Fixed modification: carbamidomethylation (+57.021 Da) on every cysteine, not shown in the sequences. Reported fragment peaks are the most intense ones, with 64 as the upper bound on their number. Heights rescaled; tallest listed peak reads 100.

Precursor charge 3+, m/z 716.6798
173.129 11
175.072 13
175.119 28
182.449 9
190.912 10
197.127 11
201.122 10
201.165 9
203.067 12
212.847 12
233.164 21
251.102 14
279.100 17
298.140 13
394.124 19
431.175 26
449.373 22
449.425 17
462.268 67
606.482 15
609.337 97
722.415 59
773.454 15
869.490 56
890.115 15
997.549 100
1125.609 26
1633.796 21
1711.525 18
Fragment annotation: 175.119 y1+ +R, 462.268 y4+ +SLS, 609.337 y5+ +F, 722.415 y6+ +L, 869.490 y7+ +F, 997.549 y9+ +GA, 1125.609 y10+ +Q, 203.067 b2+ +DS, 431.175 b4+ +LD, 298.140 b3-H2O+, 175.072 a2+, 173.129 internal SL-CO, 201.122 internal SL, 251.102 internal DY-CO, 279.100 internal DY, 394.124 internal DDY
Sequences that fit:
#1 DSLDDYVNTQGAFLFSLSR, 99%
Mods: none; Intensity explained: 75%; Bonds covered: 9 of 18; Precursor neutral mass: 2147.018 Da; Residues the ladder does not order: D1-S2, L3-D4, D5-T9, G11-A12, S16-S18

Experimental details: Species of origin: Sus scrofa domesticus. Decellularized porcine heart extracellular matrix (HEM) hydrogel, used as a scaffold for engineered human cardiac tissues, was profiled by bottom-up proteomics. The design tests reproducibility across production batches from one donor (A#1–A#3) and across different donor hearts (A, B, C). Porcine hearts decellularized and processed to ECM hydrogel; bottom-up proteomics digestion; LC-MS/MS on Q Exactive HF. Enzyme used for proteolysis: trypsin. The fragmentation method was HCD, and the measurements were made on Q Exactive HF.